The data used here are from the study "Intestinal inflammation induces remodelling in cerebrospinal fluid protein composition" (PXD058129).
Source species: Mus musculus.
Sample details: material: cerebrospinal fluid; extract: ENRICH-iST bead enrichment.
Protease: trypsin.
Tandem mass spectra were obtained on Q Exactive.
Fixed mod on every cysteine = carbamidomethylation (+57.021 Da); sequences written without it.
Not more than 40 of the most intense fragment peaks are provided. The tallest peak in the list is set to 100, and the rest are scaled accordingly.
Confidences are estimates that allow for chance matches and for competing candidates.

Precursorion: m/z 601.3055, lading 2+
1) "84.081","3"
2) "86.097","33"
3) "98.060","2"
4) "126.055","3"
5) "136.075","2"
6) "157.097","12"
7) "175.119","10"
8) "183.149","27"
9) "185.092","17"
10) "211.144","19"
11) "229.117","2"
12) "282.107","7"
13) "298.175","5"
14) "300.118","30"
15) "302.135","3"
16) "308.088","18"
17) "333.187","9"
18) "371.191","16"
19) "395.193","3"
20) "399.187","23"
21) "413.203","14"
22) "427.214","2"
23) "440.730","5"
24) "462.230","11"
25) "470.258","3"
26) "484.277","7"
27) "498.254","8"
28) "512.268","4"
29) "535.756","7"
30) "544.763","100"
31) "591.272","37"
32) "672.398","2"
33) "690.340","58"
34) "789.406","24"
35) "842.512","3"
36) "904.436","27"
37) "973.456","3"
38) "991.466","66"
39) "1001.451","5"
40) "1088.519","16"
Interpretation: LPSDVVEESAR, probability 99%
Monoisotopic mass: 1200.5986 Da
Error: -1.8 ppm
Matched intensity: 90%
Bonds covered: 9 of 10
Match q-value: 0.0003
Source protein: Alpha-2-macroglobulin-P (A2m, Q6GQT1)
Taxon: Mus musculus
Order not fixed by the main ion series: S9-A10
Assignments: 86.097 is immonium L/I, 157.097 is int. PS-CO, 175.119 is y1, 183.149 is a2, 185.092 is int. PS, 211.144 is b2, 229.117 is int. VE, 282.107 is int. PSD-H2O, 298.175 is b3, 300.118 is int. PSD, 302.135 is int. SDV, 333.187 is y3, 395.193 is b4-H2O, 399.187 is int. PSDV, 413.203 is b4, 462.230 is y4, 484.277 is a5, 498.254 is int. PSDVV, 512.268 is b5, 535.756 is y10-H2O 2+, 544.763 is y10 2+, 591.272 is y5, 690.340 is y6, 789.406 is y7, 904.436 is y8, 973.456 is y9-H2O, 991.466 is y9, 1088.519 is y10